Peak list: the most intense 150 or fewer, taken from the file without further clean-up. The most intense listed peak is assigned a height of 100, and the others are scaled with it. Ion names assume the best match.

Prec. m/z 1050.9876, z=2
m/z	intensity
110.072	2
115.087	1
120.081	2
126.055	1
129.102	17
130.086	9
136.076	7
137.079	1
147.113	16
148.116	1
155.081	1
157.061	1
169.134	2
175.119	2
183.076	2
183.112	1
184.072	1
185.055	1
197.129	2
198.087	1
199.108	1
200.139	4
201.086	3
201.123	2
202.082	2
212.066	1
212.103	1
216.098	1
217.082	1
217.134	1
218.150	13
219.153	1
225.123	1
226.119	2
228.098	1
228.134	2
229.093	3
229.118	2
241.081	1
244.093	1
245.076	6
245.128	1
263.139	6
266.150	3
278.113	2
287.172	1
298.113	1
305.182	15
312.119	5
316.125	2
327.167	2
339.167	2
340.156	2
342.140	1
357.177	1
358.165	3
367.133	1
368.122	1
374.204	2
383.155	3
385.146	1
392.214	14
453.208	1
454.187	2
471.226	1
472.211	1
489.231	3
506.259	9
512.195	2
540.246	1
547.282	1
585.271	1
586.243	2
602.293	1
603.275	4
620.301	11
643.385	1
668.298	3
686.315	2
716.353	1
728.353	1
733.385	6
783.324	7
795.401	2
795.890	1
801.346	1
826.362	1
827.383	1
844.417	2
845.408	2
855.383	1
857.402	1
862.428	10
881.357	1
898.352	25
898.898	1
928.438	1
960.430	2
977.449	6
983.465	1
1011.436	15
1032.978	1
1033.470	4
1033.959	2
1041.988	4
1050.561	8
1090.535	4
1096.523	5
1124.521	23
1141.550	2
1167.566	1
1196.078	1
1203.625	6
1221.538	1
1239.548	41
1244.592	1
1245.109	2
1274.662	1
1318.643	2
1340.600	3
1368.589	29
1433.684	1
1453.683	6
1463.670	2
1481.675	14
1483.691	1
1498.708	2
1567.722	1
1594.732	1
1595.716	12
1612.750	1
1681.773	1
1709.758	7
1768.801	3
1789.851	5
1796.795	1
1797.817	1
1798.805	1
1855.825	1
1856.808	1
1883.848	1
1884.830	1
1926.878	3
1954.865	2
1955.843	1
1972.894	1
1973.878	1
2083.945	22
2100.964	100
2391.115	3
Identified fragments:
147.113  y1+
218.150  y2+
305.182  y3+
392.214  y4+
506.259  y5+
620.301  y6+
733.385  y7+
862.428  y8+
977.449  y9+
489.231  y9++
1090.535  y10+
1203.625  y11+
1318.643  y12+
1433.684  y13+
1789.851  y16+
183.076  b2+
312.119  b3+
383.155  b4+
512.195  b5+
668.298  b6+
783.324  b7+
898.352  b8+
1011.436  b9+
1124.521  b10+
1239.548  b11+
1368.589  b12+
1481.675  b13+
1595.716  b14+
1709.758  b15+
855.383  b15++
1796.795  b16+
898.898  b16++
1954.865  b18+
129.102  y1-H2O+
130.086  y1-NH3+
200.139  y2-H2O+
201.123  y2-NH3+
287.172  y3-H2O+
374.204  y4-H2O+
603.275  y6-NH3+
716.353  y7-NH3+
844.417  y8-H2O+
845.408  y8-NH3+
960.430  y9-NH3+
1972.894  y18-NH3+
1221.538  b11-H2O+
1463.670  b13-H2O+
155.081  a2+
1096.523  a10+
1340.600  a12+
1453.683  a13+
1567.722  a14+
1681.773  a15+
1768.801  a16+
1926.878  a18+
1041.988  prec-H2O++
2100.964  prec+
184.072  NS-H2O internal
201.086  AE internal
202.082  NS internal
217.082  DE-CO internal
228.134  LN internal
229.093  NN internal
229.118  DL internal
245.076  DE internal
298.113  NNS-H2O internal
316.125  NNS internal
339.167  ELN-H2O internal
340.156  LDE-H2O internal
357.177  ELN internal
358.165  LDE internal
471.226  ELNN internal
472.211  AERD internal
148.116  y1+ M+1
219.153  y2+ M+1
1797.817  b16+ M+1
1798.805  b16+ M+2
1955.843  b18+ M+1
1973.878  y18-NH3+ M+1
Proposed peptide: (-17.03)-QAEAERDDLLDELNNSSAK
Conf.: 99%
Close rivals: n/a
Molecular formula: C85H137N25O37
Calculated mass: 2099.9607 Da
Mass error: -0.0 ppm
Explained intensity: 80%
Bonds covered: 17 of 18
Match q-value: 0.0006
Precursor neutral mass: 2099.961 Da
Residues the ladder does not order: Q1-A2

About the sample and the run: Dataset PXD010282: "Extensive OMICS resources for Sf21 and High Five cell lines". The study covers Spodoptera frugiperda and Trichoplusia ni. Experimental condition: strain: Sf21; material: cells; extract: tryptic peptides, high pH reversed-phase prefractionated; method: MaxQuant Andromeda peak list, HCD FTMS. For digestion, trypsin was used. Fragment m/z values are singly charged equivalents where a charge could be assigned, and as recorded otherwise.